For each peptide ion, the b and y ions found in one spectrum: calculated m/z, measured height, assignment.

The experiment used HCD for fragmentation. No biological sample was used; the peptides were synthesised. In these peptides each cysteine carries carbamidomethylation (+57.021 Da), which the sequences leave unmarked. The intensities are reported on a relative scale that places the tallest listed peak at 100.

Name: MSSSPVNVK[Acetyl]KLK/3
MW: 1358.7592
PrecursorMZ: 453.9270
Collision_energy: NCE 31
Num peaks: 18
147.113 30 y1
219.080 6 b2
260.197 8 y2
386.258 2 y6++
388.292 10 y3
393.144 2 b4
435.792 2 y7++
484.319 100 y8++
490.197 1 b5
527.835 35 y9++
558.397 25 y4
571.351 12 y10++
614.867 35 y11++
657.466 14 y5
771.509 50 y6
870.577 15 y7
967.630 33 y8
1054.662 6 y9

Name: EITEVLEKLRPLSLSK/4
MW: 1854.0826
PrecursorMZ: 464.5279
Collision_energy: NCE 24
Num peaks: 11
243.134 1 b2
428.606 7 y11+++
457.295 1 y8++
461.629 15 y12+++
504.643 19 y13+++
521.343 2 y9++
538.326 100 y14+++
576.021 1 y15+++
585.864 2 y10++
642.406 5 y11++
691.940 8 y12++

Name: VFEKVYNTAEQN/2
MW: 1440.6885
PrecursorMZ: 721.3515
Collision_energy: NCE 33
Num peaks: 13
133.061 100 y1
247.144 56 b2
261.119 86 y2
376.187 22 b3
491.256 26 b8++
504.282 29 b4
603.350 54 b5
766.413 40 b6
880.456 26 b7
981.504 22 b8
1052.541 22 b9
1181.584 17 b10
1195.559 17 y10

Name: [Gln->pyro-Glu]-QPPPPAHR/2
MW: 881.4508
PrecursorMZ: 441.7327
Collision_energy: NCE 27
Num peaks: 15
175.119 6 y1
209.092 61 b2
240.638 3 y4++
289.164 22 y5++
306.145 19 b3
312.178 5 y2
337.690 100 y6++
383.215 4 y3
386.217 2 y7++
403.198 1 b4
480.268 31 y4
500.250 2 b5
577.320 51 y5
674.373 56 y6
708.346 1 b7

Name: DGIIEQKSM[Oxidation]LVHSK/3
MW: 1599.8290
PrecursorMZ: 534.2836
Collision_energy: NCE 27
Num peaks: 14
173.056 3 b2
234.145 4 y2
286.140 22 b3
371.204 5 y3
399.224 2 b4
470.272 2 y4
473.263 3 y8++
537.292 11 y9++
583.356 2 y5
601.814 35 y10++
658.356 100 y11++
714.898 4 y12++
817.424 4 y7
945.519 3 y8

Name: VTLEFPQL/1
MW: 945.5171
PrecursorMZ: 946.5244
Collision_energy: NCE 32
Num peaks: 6
201.123 5 b2
260.160 7 y2
357.213 100 y3
443.250 12 b4
504.282 12 y4
590.318 4 b5

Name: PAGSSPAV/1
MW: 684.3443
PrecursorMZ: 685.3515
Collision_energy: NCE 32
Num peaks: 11
169.097 44 b2
189.123 6 y2
226.119 30 b3
286.176 100 y3
313.151 23 b4
373.208 30 y4
400.183 62 b5
497.235 7 b6
517.262 4 y6
568.273 14 b7
588.299 6 y7

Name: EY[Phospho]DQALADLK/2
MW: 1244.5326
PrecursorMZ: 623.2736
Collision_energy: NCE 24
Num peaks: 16
147.113 16 y1
260.197 33 y2
373.080 9 b2
375.224 40 y3
446.261 100 y4
488.106 6 b3
559.345 59 y5
616.165 4 b4
630.382 53 y6
687.202 8 b5
758.441 10 y7
800.286 6 b6
871.323 2 b7
873.468 21 y8
986.350 4 b8
1116.497 3 y9

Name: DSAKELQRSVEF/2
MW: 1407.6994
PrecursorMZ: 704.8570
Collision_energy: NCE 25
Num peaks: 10
531.241 15 b5
557.796 46 b10++
568.309 23 y9++
603.828 15 y10++
622.318 100 b11++
637.330 8 y5
647.344 38 y11++
765.389 15 y6
878.473 23 y7
1007.516 31 y8